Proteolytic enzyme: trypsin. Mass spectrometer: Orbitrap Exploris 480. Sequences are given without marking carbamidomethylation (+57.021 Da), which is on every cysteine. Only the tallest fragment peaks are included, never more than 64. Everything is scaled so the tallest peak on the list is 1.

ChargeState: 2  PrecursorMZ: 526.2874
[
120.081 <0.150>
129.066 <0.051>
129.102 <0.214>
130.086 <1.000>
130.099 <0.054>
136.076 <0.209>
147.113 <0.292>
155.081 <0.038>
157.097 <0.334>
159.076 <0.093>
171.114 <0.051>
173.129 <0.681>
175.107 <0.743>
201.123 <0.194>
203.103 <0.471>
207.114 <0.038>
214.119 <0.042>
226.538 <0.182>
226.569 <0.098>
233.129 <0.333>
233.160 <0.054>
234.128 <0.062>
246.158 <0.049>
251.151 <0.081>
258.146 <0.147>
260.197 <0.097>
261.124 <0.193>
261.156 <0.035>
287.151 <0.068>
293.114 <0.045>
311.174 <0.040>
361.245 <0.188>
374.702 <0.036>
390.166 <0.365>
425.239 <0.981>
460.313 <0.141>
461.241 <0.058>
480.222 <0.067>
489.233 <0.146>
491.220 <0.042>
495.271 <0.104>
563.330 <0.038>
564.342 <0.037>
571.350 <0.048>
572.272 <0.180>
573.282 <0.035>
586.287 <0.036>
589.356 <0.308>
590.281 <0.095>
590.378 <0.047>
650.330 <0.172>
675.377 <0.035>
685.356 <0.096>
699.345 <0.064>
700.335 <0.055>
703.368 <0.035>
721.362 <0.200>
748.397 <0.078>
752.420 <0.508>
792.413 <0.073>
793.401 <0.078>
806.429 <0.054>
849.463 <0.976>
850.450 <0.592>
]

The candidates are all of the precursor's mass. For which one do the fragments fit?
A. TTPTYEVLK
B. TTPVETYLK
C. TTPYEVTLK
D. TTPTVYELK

Answer: C (TTPYEVTLK). The b and y ion matches total 6 for A, 6 for B, 8 for C and 6 for D.

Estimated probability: 0.99
Assignments: 130.086 = y1-NH3+ | 425.239 = y7++ | 175.107 = a2+ | 752.420 = y6+ | 203.103 = b2+ | 390.166 = internal-PYE | 233.129 = internal-PY-CO | 589.356 = y5+ | 147.113 = y1+ | 129.102 = y1-H2O+ | 136.076 = imm. Y | 261.124 = internal-PY | 361.245 = y3+ | 489.233 = internal-PYEV | 460.313 = y4+ | 260.197 = y2+ | 590.281 = internal-PYEVT | 571.350 = y5-H2O+ | 293.114 = internal-YE | 703.368 = internal-PYEVTL
Probable co-eluting peptide: SLGAAGLMSSR (2+), giving 201.123 = b2+ | 258.146 = b3+ | 480.222 = y4+ | 650.330 = y6+ | 721.362 = y7+